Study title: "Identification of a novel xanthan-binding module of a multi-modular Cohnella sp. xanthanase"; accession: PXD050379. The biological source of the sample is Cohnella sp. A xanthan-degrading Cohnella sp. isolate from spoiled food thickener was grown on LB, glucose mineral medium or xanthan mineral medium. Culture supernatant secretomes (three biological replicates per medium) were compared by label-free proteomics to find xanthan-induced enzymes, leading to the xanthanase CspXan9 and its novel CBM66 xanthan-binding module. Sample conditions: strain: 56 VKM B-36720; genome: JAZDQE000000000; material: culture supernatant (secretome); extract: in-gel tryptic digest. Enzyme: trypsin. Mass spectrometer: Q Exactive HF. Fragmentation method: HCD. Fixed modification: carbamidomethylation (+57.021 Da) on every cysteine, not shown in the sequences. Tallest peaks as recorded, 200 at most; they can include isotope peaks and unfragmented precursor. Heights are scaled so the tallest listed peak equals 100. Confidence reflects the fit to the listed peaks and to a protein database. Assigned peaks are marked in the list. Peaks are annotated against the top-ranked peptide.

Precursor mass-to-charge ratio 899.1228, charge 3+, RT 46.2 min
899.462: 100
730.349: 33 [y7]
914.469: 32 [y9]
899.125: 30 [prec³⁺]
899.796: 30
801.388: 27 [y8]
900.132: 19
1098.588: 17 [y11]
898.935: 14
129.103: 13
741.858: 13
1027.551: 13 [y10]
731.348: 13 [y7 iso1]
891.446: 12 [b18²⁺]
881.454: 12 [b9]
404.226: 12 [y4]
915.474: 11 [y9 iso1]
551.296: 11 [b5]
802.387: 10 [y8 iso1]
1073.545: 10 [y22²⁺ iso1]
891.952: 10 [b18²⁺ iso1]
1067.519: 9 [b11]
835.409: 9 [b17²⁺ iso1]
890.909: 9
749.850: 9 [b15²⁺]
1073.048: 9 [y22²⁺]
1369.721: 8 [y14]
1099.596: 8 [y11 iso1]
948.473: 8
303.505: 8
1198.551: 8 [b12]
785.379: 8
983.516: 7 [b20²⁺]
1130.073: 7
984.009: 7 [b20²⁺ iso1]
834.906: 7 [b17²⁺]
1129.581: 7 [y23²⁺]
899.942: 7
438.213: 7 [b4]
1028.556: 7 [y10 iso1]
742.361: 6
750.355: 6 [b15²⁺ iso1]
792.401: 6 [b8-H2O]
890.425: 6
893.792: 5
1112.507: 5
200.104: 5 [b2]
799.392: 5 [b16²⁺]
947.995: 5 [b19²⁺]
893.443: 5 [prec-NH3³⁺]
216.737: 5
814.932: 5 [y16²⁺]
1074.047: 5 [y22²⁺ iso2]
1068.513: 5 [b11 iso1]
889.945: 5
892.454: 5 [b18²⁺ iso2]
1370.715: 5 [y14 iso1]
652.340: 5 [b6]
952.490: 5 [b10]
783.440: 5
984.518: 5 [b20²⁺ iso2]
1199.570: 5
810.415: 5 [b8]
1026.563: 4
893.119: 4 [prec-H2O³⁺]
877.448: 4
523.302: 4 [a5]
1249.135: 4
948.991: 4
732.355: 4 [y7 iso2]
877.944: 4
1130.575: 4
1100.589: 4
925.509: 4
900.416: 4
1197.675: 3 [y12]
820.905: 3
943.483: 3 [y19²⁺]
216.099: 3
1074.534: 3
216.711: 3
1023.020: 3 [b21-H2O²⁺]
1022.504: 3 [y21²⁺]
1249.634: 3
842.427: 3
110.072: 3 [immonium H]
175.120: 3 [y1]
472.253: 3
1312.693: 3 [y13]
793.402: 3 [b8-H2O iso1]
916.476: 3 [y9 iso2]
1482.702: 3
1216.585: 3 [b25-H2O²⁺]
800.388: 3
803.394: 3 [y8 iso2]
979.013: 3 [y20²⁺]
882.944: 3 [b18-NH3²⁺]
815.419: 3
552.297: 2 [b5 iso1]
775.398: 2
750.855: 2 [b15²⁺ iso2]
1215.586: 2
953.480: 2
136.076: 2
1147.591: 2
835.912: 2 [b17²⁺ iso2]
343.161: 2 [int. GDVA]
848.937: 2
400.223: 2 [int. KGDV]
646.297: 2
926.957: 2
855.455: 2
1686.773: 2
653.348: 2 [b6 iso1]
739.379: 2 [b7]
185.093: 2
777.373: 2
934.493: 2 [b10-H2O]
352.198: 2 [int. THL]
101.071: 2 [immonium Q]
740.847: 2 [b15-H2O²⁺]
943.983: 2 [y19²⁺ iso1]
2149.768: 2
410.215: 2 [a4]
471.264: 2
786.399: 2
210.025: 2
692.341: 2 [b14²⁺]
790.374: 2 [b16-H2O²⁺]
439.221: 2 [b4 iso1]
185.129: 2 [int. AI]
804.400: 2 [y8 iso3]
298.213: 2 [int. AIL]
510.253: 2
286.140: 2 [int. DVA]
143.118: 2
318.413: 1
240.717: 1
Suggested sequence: AQTHLTSAAADMKGDVAILAPNDGTAR (99%)
Intensity explained: 58% | Bond coverage: 20 of 26 | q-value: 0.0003 | Protein: Sugar ABC transporter substrate-binding protein (chvE, A0ABT6TLF7) | Position in protein: 233-259 | Order not shown by the fragments: A1-Q2, T3-H4, P21-D23, G24-A26